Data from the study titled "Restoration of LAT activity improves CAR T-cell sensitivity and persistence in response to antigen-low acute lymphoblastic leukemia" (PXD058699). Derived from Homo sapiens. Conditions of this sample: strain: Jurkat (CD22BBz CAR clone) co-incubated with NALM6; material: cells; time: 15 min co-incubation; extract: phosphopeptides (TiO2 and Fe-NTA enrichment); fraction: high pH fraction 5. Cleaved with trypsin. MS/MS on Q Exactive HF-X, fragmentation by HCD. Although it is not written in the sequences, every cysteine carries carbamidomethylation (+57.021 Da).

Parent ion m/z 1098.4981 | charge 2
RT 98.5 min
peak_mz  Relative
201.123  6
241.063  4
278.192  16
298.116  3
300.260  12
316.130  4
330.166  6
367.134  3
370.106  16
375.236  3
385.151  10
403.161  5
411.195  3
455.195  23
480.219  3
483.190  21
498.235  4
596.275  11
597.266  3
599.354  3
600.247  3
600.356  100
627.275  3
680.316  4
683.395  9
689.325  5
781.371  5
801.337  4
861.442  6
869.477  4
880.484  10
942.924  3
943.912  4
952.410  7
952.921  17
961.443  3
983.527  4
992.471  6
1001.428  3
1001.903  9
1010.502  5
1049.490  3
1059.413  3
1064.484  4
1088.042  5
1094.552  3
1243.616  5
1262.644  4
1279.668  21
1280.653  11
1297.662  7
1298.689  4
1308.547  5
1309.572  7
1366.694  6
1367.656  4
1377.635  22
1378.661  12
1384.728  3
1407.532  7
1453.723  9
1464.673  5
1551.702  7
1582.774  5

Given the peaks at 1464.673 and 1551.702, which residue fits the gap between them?
Observed 87.029, residue mass 87.032, matched to serine (S).

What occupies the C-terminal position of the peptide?
R = arginine.

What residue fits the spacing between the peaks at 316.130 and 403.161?
They sit 87.031 apart, and that matches serine (S) (residue mass 87.032).

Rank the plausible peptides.
EWSLESSPAQNWT[Phospho]PPQPR[Label:13C(6)]
Match confidence: confident

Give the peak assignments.
- y2, 278.192
- y5, 600.356
- y6, 781.371
- y11, 1377.635
- y11²⁺, 689.325
- y12, 1464.673
- y13, 1551.702
- b2, 316.130
- b3, 403.161
- y6-H3PO4, 683.395
- y7-H3PO4, 869.477
- y9-H2O²⁺, 596.275
- y11-H3PO4, 1279.668
- y11-H2O²⁺, 680.316
- y12-H3PO4, 1366.694
- y13-H3PO4, 1453.723
- y14-H3PO4, 1582.774
- b2-H2O, 298.116
- b3-H2O, 385.151
- b4-H2O, 498.235
- b5-H2O, 627.275
- b7-H2O, 801.337
- internal-SL, 201.123
- internal-SLE, 330.166

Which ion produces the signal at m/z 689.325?
For m/z 689.325, the assignment is y11²⁺: the last 11 residues (PAQNWTPPQPR), charge 2+.

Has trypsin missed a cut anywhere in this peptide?
No, none.

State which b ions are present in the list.
b2 and b3.

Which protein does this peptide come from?
ADP-ribosylation factor GTPase-activating protein 1 (ARFGAP1, Q8N6T3), residues 123 to 140.